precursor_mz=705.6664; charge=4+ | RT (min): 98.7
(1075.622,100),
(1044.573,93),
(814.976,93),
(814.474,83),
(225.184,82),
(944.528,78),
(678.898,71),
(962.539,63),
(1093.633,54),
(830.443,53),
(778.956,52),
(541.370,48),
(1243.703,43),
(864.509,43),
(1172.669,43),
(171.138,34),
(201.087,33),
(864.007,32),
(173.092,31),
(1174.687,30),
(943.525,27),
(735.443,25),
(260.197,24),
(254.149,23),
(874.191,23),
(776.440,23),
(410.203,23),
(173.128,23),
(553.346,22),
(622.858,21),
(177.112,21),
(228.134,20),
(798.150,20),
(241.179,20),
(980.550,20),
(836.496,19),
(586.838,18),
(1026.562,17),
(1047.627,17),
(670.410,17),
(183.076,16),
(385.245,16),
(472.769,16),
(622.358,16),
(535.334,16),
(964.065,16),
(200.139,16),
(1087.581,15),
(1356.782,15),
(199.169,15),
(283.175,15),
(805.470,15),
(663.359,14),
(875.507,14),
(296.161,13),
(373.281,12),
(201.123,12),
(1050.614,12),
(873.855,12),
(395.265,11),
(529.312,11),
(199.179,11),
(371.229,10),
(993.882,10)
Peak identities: 260.197 = y2 +LK, 373.281 = y3 +L, 541.370 = y5 +PA, 670.410 = y6 +E, 830.443 = y7 +C(+57.02), 943.525 = y8 +I, 1044.573 = y9 +T, 1172.669 = y10 +K, 586.838 = y10 2+, 1243.703 = y11 +A, 622.358 = y11 2+, 1356.782 = y12 +L, 678.898 = y12 2+, 735.443 = y13 2+ +L, 778.956 = y14 2+ +S, 814.474 = y15 2+ +A, 864.007 = y16 2+ +V, 964.065 = y18 2+ +SL, 798.150 = y22 3+, 873.855 = y24 3+ +LN, 201.087 = b2 +EA, 980.550 = b9, 1093.633 = b10 +L, 1075.622 = b20 2+, 1026.562 = y9-H2O, 805.470 = y15-H2O 2+, 183.076 = b2-H2O, 296.161 = b3-H2O, 410.203 = b4-H2O, 663.359 = b6-H2O, 776.440 = b7-H2O, 875.507 = b8-H2O, 962.539 = b9-H2O, 1174.687 = b11-H2O, 173.092 = a2, 173.128 = internal SL-CO, 200.139 = internal AK, 201.123 = internal SL, 228.134 = internal LN, 371.229 = internal SLVA, 385.245 = internal ASLL, 395.265 = internal PALL, 553.346 = internal PRIVS, 622.858 = y11 2+ M+1, 814.976 = y15 2+ M+1, 864.509 = y16 2+ M+1, 874.191 = y24 3+ M+1
Interpretation: EALNPRIVSLVASLLAKTIC(+57.02)EPALLK, 99%
Modifications: carbamidomethylation on C20
Monoisotopic mass: 2818.6354 Da
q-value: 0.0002
Measured neutral mass: 2818.636 Da

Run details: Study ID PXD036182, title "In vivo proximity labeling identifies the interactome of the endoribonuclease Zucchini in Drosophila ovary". The sample was prepared from Drosophila melanogaster. Sample conditions: material: ovary; extract: streptavidin-enriched biotinylated peptides. Proteins were cut into peptides with trypsin. Fragmentation: HCD; instrument: Orbitrap Eclipse.